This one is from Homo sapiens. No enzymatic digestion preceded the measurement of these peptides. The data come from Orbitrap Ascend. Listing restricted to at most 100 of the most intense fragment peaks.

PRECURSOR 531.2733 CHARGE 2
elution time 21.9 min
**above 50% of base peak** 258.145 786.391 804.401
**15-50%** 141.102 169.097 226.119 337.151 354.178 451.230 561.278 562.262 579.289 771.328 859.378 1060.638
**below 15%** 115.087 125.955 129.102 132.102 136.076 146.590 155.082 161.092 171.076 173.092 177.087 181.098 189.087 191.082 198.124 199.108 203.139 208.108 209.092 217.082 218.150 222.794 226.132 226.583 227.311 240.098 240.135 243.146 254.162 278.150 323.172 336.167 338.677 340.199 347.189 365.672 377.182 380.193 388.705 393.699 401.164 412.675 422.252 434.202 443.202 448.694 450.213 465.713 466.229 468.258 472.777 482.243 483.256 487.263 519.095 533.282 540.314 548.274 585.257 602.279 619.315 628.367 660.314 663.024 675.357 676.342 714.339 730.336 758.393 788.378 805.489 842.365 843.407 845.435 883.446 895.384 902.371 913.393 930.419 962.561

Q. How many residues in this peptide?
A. 10 residues long.

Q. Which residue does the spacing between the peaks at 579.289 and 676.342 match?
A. Spacing 97.053 -> proline (P), residue mass 97.053.

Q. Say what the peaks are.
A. 141.10 (internal PA-CO) | 161.09 (y2) | 169.10 (internal PA) | 198.12 (a2) | 208.11 (b2-H2O) | 209.09 (b2-NH3) | 226.12 (b2) | 240.14 (y3-H2O) | 258.15 (y3) | 323.17 (internal PQP) | 336.17 (b3-H2O) | 337.15 (b3-NH3) | 354.18 (b3) | 434.20 (b4-NH3) | 451.23 (b4) | 466.23 (y5-NH3) | 483.26 (y5) | 561.28 (b5-H2O) | 562.26 (b5-NH3) | 579.29 (b5) | 676.34 (b6) | 786.39 (b7-H2O) | 804.40 (b7) | 883.45 (b8-H2O)

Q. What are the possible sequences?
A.
- QPQPQPQPAA [99%]